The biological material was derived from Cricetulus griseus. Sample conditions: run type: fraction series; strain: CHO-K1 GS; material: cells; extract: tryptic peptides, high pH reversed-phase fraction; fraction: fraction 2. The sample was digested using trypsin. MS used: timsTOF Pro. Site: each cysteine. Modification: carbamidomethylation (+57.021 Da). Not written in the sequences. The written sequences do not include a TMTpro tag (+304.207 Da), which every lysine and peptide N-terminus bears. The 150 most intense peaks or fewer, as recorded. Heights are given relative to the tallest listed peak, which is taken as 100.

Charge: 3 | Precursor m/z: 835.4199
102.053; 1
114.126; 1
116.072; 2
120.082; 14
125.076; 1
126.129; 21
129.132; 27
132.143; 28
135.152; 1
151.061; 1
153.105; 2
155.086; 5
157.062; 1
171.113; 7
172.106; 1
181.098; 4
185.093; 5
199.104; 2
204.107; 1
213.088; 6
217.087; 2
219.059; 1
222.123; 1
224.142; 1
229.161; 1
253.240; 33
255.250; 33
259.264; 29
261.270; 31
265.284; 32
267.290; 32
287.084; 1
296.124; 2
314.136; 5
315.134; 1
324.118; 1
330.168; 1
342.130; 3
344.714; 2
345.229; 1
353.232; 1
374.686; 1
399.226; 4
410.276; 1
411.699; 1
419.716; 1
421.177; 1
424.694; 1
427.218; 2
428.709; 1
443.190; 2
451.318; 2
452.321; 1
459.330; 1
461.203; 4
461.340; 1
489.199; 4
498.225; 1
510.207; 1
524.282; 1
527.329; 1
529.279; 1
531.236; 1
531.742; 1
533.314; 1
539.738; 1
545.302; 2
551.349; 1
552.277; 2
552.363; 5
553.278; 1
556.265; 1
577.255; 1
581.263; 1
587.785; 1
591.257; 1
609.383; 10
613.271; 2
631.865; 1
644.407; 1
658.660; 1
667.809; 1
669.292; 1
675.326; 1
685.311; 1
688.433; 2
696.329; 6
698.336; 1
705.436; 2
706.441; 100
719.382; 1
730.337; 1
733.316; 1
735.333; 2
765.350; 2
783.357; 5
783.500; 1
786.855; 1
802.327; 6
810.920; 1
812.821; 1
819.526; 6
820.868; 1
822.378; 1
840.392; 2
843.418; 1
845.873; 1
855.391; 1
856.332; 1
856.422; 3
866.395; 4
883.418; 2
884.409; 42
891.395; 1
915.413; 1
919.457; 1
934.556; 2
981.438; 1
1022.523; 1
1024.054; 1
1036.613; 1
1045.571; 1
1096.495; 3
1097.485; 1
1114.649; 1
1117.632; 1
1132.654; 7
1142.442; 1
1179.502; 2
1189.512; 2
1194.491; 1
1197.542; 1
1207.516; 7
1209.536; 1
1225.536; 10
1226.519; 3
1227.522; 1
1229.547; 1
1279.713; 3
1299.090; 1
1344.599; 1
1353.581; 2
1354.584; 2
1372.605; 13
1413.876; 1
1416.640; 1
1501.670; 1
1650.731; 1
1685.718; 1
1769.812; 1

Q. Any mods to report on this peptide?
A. No, there is none to report.

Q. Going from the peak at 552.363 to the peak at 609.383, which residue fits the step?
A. Delta = 57.020; match: glycine (G) (residue mass 57.021).

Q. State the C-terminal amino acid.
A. It is lysine (K).

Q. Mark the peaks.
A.
* 120.082 = immonium F
* 126.129 = reporter ion
* 129.132 = reporter ion
* 132.143 = reporter ion
* 135.152 = reporter ion
* 185.093 = PD-CO internal
* 213.088 = PD internal
* 296.124 = TPD-H2O internal
* 314.136 = TPD internal
* 324.118 = PDE-H2O internal
* 330.168 = TDI internal
* 342.130 = PDE internal
* 344.714 = y4-H2O²⁺
* 427.218 = PTDI internal
* 451.318 = y1
* 452.321 = y1 M+1
* 461.203 = FPTD internal
* 489.199 = PDEF internal
* 524.282 = a2
* 552.277 = b2
* 552.363 = y2
* 553.278 = b2 M+1
* 609.383 = y3
* 688.433 = y4-H2O
* 696.329 = b4
* 706.441 = y4
* 765.350 = b5-H2O
* 783.357 = b5
* 810.920 = y12²⁺
* 819.526 = y5
* 866.395 = b6-H2O
* 884.409 = b6
* 934.556 = y6
* 1096.495 = b8
* 1114.649 = y8-H2O
* 1132.654 = y8
* 1197.542 = a9
* 1207.516 = b9-H2O
* 1225.536 = b9
* 1279.713 = y9
* 1344.599 = a10
* 1354.584 = b10-H2O
* 1372.605 = b10
* 1685.718 = b13

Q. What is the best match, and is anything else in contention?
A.
#1 SCGSSTPDEFPTDIPGTK (99%)